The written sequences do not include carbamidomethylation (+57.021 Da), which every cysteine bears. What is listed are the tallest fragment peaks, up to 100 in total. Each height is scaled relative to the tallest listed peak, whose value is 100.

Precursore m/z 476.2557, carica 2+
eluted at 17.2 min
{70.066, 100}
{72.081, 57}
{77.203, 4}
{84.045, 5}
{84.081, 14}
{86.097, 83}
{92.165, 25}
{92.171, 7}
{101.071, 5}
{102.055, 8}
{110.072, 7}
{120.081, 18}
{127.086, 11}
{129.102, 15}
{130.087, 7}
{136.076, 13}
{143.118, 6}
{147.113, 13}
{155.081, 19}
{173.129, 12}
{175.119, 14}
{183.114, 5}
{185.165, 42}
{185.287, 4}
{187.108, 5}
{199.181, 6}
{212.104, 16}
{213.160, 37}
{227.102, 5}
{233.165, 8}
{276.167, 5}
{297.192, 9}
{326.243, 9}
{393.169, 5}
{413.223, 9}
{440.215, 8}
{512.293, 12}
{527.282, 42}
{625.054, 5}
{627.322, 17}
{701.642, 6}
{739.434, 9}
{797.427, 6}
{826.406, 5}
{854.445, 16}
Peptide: PGGIDVHTR
Estimated confidence: confident, 99%
Mods: none; Elemental formula: C40H66N14O13; Bond coverage: 8 of 8; Stretches of unproven order: none
Annotation:
imm P: 70.066
imm V: 72.081
imm L/I: 86.097
imm H: 110.072
a2: 127.086
b2: 155.081
y1: 175.119
b3: 212.104
y2: 276.167
y3: 413.223
b5: 440.215
y4: 512.293
y5: 627.322
y7: 797.427
y8: 854.445

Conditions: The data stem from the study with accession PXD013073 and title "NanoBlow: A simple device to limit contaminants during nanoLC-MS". Sample from Mus musculus. The proteins had been digested by trypsin. Instrument used: Q Exactive. Fragmentation used: HCD.